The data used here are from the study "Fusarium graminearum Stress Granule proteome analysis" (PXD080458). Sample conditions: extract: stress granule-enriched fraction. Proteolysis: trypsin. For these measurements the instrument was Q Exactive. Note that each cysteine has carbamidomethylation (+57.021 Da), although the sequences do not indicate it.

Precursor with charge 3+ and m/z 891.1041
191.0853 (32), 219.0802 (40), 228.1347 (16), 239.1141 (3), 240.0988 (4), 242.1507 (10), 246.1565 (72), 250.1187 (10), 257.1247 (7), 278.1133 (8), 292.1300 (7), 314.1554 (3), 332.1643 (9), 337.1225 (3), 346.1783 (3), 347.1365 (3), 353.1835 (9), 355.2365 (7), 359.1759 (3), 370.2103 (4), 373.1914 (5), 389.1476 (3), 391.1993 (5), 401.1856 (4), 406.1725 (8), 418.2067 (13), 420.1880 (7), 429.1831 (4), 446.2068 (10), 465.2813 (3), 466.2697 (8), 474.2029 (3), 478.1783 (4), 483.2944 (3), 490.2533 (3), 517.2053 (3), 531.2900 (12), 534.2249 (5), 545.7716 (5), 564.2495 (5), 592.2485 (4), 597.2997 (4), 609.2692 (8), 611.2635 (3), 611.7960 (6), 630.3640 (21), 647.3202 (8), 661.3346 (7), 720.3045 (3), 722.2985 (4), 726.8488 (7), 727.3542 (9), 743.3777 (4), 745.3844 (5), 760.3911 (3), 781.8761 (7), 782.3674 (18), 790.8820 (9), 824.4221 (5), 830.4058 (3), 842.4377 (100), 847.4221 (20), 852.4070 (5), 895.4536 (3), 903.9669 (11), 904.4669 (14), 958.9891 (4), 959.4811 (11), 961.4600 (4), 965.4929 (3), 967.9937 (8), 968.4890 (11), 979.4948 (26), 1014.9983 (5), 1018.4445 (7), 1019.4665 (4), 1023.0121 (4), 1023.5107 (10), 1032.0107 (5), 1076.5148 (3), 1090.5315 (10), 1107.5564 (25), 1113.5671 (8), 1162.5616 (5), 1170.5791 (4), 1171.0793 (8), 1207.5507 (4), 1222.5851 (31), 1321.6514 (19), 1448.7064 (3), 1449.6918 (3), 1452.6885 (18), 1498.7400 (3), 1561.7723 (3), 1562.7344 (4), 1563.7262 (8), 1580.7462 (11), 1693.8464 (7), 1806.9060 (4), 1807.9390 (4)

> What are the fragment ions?
y2 +AR 246.1565
y4 +GD 418.2067
y5 +L 531.2900
y6 +V 630.3640
y7 +D 745.3844
y7²⁺ 373.1914
y8 +P 842.4377
y9 +H 979.4948
y9²⁺ 490.2533
y10 +Q 1107.5564
y11 +D 1222.5851
y11²⁺ 611.7960
y12 +V 1321.6514
y12²⁺ 661.3346
y13 +M 1452.6885
y13²⁺ 726.8488
y14 +Q 1580.7462
y14²⁺ 790.8820
y15 +L 1693.8464
y15²⁺ 847.4221
y16 +L 1806.9060
y16²⁺ 903.9669
y17²⁺ +Q 967.9937
y18²⁺ +Q 1032.0107
y19²⁺ +Y 1113.5671
y20²⁺ +N 1170.5791
b2 +SM 219.0802
b3 +I 332.1643
b4 +N 446.2068
b5 +Y 609.2692
y4-NH3 401.1856
y8-H2O 824.4221
y10-NH3 1090.5315
y10-NH3²⁺ 545.7716
y14-H2O 1562.7344
y14-NH3 1563.7262
y14-H2O²⁺ 781.8761
y14-NH3²⁺ 782.3674
y16-NH3²⁺ 895.4536
y17-H2O²⁺ 958.9891
y17-NH3²⁺ 959.4811
y18-H2O²⁺ 1023.0121
y18-NH3²⁺ 1023.5107
b3-H2O 314.1554
b4-NH3 429.1831
b5-NH3 592.2485
b6-NH3 720.3045
b8-NH3 961.4600
a2 191.0853
int. IN 228.1347
int. QL 242.1507
int. NY-CO 250.1187
int. QQ 257.1247
int. NY 278.1133
int. YQ 292.1300
int. QLL 355.2365
int. MIN 359.1759
int. QQL 370.2103
int. INY 391.1993
int. NYQ 406.1725
int. YQQ 420.1880
int. QMVD 474.2029
int. QQLL 483.2944
y13²⁺ iso1 727.3542
y16²⁺ iso1 904.4669
y17²⁺ iso1 968.4890
y20²⁺ iso1 1171.0793

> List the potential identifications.
SMINYQQLLQMVDQHPDVLGDAR, near certain, 99%

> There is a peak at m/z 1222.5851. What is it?
The m/z 1222.5851 peak is y11, meaning the last 11 residues (DQHPDVLGDAR), charge 1+.

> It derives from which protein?
Aminoglycoside phosphotransferase domain-containing protein (FUG_LOCUS465473, A0A4U9EZH2, Gibberella zeae), residues 195 to 217.

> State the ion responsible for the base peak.
The m/z 842.4377 peak is y8, meaning the last 8 residues (PDVLGDAR), charge 1+.